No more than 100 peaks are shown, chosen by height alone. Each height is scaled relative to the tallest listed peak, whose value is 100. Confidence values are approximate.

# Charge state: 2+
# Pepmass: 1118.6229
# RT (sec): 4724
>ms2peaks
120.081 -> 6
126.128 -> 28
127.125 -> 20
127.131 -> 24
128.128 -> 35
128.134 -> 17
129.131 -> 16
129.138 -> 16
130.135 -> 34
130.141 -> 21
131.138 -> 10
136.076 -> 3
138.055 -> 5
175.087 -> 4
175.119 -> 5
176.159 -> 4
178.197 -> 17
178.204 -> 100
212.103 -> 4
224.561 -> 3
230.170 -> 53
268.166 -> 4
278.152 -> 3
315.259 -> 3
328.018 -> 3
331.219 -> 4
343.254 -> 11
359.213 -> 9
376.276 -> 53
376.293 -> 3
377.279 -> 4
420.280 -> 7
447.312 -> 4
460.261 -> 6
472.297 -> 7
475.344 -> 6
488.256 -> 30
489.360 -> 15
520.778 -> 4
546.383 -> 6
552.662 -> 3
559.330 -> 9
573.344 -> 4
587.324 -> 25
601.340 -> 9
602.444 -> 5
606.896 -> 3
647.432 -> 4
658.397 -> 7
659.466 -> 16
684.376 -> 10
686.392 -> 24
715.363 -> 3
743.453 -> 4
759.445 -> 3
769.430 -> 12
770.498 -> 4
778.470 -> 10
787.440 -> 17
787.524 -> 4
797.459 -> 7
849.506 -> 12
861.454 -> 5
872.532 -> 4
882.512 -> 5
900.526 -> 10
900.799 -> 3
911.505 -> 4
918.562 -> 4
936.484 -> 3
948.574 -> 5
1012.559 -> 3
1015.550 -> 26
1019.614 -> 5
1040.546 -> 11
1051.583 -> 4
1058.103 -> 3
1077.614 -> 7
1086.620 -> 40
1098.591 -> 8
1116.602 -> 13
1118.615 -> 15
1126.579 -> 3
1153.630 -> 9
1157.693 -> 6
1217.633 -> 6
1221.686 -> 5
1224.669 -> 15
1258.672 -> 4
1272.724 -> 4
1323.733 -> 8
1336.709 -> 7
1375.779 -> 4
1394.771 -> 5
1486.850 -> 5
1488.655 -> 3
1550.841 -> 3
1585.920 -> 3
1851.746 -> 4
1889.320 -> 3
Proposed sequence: (+229.16)-LEEM(+15.99)INELAVAMTAVK(+229.16), probability 99%
Theoretical neutral mass: 2235.2260 Da
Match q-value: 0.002
Source protein: Transmembrane emp24 domain-containing protein 2 (Tmed2, Q9R0Q3)
Residues: 130-145
Annotated peaks: 126.128 reporter, 127.125 reporter, 127.131 reporter, 128.128 reporter, 128.134 reporter, 129.131 reporter, 129.138 reporter, 130.135 reporter, 130.141 reporter, 131.138 reporter, 230.170 tag ion, 315.259 a_1+, 343.254 b_1+, 376.276 y_1+, 377.279 y_1+ iso1, 472.297 b_2+, 475.344 y_2+, 546.383 y_3+, 573.344 a_3+, 601.340 b_3+, 647.432 y_4+, 684.376 b_4-CH4SO+, 778.470 y_5+, 797.459 b_5-CH4SO+, 849.506 y_6+, 861.454 b_5+, 911.505 b_6-CH4SO+, 948.574 y_7+, 1019.614 y_8+, 1040.546 b_7-CH4SO+, 1086.620 precursor-CH4SO++, 1118.615 precursor++, 1153.630 b_8-CH4SO+, 1217.633 b_8+, 1224.669 b_9-CH4SO+, 1323.733 b_10-CH4SO+, 1375.779 y_11+, 1394.771 b_11-CH4SO+
Probable second peptide in the scan: (+229.16)-EEVVTIDTWM(+15.99)QGLLK(+229.16) (2+, m/z 1118.62): 488.256 b_2+, 489.360 y_2+, 587.324 b_3+, 602.444 y_3+, 659.466 y_4+, 686.392 b_4+, 787.440 b_5+, 787.524 y_5+, 900.526 b_6+, 1015.550 b_7+, 1116.602 b_8+, 1221.686 y_8+, 1336.709 y_9+, 1550.841 y_11+

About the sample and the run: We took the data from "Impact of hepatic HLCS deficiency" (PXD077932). The material is from Mus musculus. Sample conditions: run type: fraction series; material: liver; genotype: Hlcs floxed; time: 24 h fasted; tmt mix: eGFP-injected control and iCre-injected Hlcs liver knockout; fraction: 10. The protease used was trypsin. MS instrument: Orbitrap Fusion Lumos | fragmentation: HCD.